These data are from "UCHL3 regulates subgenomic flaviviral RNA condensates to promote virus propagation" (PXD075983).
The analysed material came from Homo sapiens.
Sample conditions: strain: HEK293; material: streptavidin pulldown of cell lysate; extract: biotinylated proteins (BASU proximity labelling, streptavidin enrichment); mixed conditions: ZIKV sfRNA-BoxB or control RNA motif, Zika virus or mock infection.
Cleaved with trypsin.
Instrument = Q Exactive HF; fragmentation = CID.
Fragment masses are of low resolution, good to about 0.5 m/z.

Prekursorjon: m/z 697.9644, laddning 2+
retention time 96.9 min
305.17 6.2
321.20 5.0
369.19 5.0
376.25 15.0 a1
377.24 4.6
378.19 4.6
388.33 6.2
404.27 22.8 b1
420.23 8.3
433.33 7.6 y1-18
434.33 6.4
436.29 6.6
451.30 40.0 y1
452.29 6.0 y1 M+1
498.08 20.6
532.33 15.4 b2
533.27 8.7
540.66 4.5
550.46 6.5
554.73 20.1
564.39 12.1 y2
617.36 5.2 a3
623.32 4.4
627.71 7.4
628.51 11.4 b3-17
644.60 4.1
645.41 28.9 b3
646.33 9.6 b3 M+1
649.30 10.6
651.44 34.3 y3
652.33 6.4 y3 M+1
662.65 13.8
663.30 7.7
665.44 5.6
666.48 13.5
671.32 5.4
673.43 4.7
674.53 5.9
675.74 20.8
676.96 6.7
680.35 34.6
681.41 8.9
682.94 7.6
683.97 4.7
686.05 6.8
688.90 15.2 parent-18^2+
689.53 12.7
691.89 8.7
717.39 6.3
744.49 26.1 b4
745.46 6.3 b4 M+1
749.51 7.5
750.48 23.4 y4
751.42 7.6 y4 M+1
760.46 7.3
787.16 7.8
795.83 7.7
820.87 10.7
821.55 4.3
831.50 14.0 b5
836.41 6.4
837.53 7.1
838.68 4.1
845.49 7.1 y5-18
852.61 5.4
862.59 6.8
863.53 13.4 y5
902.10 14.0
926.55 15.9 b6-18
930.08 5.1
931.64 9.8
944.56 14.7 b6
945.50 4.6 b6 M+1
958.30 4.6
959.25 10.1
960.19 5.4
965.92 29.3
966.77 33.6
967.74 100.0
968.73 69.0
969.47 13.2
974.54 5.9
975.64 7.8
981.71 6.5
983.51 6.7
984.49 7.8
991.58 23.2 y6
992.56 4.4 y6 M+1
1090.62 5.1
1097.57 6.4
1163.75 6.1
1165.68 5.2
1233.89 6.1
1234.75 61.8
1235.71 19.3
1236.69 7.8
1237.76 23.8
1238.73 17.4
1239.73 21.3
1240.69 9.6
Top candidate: [TMTpro]-VQIVSIK[TMTpro] [firm]
Mods: a TMTpro tag on the N-terminus and a TMTpro tag on K7; Formula: C52[13C]14H117N11[15N]4O16; Monoisotopic mass: 1393.9154 Da; Precursor mass error: -0.8 ppm; Intensity explained: 30%; Backbone bonds with an ion: 6 of 6; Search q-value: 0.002; Protein: Guanine nucleotide-binding protein subunit alpha-13 (GNA13, Q14344); Protein positions: 300-306; Protein's organism: Homo sapiens; Precursor neutral mass: 1393.914 Da; Residues the ladder does not order: none